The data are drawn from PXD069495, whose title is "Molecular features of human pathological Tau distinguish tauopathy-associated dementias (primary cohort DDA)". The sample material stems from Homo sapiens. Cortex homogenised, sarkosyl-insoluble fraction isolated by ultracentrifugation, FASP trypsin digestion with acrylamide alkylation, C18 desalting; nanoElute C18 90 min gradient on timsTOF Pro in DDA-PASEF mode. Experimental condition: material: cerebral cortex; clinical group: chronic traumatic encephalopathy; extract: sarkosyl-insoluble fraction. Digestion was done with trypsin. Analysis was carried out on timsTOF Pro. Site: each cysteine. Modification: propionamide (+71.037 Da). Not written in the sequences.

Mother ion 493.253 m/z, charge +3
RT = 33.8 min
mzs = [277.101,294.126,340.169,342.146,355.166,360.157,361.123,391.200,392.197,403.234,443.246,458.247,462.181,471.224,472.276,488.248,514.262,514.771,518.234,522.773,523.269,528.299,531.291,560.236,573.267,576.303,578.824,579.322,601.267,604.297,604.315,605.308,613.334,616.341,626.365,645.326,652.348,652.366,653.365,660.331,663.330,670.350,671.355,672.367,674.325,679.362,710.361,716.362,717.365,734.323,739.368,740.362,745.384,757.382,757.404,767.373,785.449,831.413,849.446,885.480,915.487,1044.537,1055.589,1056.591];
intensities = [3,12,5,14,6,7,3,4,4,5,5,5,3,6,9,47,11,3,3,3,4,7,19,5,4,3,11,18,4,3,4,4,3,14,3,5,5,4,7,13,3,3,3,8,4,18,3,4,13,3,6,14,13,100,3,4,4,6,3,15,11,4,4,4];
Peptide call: CFTGLKPEQVER
Match confidence: 99%
Elemental formula: C64H104N18O20S | Theoretical neutral mass: 1476.7395 Da | Explained intensity: 44% | Bonds covered: 8 of 11 | Species: Homo sapiens | Neutral mass: 1476.737 Da
Marked peaks: 403.234 is y3 | 531.291 is y4 | 660.331 is y5 | 757.382 is y6 | 885.480 is y7 | 443.246 is y7++ | 1055.589 is y9 | 528.299 is y9++ | 578.824 is y10++ | 652.348 is y11++ | 514.262 is y4-NH3 | 739.368 is y6-H2O | 740.362 is y6-NH3 | 462.181 is b4-H2O | 294.126 is a2 | 355.166 is internal PEQ | 1056.591 is y9 iso1